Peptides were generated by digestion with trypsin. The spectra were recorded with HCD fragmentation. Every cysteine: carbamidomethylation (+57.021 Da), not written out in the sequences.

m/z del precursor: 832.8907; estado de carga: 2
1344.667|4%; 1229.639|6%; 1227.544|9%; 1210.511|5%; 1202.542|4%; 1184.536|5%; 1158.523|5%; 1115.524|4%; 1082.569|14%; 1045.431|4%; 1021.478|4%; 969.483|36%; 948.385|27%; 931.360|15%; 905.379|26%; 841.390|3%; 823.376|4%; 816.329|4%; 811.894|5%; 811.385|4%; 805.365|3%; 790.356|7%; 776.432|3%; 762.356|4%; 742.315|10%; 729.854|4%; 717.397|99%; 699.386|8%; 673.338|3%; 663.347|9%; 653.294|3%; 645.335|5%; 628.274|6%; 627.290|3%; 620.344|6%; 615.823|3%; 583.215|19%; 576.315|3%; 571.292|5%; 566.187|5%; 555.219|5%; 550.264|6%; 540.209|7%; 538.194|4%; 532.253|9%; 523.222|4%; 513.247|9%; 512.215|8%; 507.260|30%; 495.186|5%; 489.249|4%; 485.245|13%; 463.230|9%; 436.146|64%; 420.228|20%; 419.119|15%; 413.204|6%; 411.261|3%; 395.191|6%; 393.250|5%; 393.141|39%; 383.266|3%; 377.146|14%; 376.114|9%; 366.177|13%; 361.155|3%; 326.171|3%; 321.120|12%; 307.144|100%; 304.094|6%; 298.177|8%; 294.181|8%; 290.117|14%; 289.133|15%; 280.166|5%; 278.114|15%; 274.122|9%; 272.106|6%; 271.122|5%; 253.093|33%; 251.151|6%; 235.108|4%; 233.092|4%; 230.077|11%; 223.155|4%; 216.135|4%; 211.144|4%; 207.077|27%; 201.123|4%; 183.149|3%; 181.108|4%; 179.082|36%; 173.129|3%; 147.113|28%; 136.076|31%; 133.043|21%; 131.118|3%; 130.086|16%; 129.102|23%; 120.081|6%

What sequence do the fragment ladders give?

For the precursor at m/z 832.8907 in charge state 2+, the neutral mass is 1663.767 Da.

y series, read from the C-terminus, starting from water plus a proton (19.018):
y1 147.113: +128.095 = K
y2 307.144: +160.031 = C(+57.02)
y3 420.228: +113.084 = L/I
y4 507.260: +87.032 = S
y5 620.344: +113.084 = L/I
y6 717.397: +97.053 = P
y8 969.483: +252.086 = a mass that would fit D + H
y9 1082.569: +113.086 = L/I
y10 1229.639: +147.070 = F
y11 1344.667: +115.028 = D
How far from the last y ion to MH+? 320.11 = an unresolved gap

The b ions, taken from the N-terminus, build up from a proton (1.007):
b1 207.077: +206.070 = Y with the terminal +43.01
b2 321.120: +114.043 = N
b3 436.146: +115.026 = D
b4 583.215: +147.069 = F
b? 948.385: +365.170 = an unresolved gap
b? 1045.431: +97.046 = P
b? 1158.523: +113.092 = L/I

So far the sequence reads [+43.0058]-YNDFL[252.086]PLSLCK, with masses in place of the unread parts. I and L are not distinguished.

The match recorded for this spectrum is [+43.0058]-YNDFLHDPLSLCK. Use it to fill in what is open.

Gap 252.086 -> HD (252.086)
The whole peptide comes to 1663.766 Da, against 1663.767 measured.

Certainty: 0.99
Assignments:
y_2	307.14
y_6	717.40
b_3	436.15
y_8	969.48
a_1	179.08
int(HD)	253.09
Y immonium	136.08
y_4	507.26
y_1	147.11
b_1	207.08
b_7	948.39
y_1-H2O	129.10
C(cam) immonium	133.04
y_3	420.23
b_4	583.22
y_1-NH3	130.09
y_2-H2O	289.13
b_3-NH3	419.12
b_7-NH3	931.36
y_2-NH3	290.12
y_9	1082.57
int(NDF)	377.15
int(LHD)	366.18
y_8++	485.25
b_2	321.12
int(ND)	230.08
int(LC)	274.12
b_10-H2O	1227.54
int(LHDP)	463.23
int(DFLH)	513.25
int(PLS)	298.18
y_6-H2O	699.39
F immonium	120.08
int(LH)	251.15
int(DPLS)	413.20
y_10	1229.64
b_2-NH3	304.09
y_5	620.34
a_4	555.22
b_9	1158.52
b_4-NH3	566.19
int(PLSLC)	571.29
int(PLS-H2O)	280.17
y_11	1344.67
b_8++	523.22
b_6-NH3	816.33
b_8	1045.43
int(LS)	201.12
int(LH-CO)	223.16
y_4-H2O	489.25
int(PL)	211.14
y_12++	729.85
int(SLC)	361.16
int(PL-CO)	183.15
int(LS-CO)	173.13
int(PLSL)	411.26
int(DPL)	326.17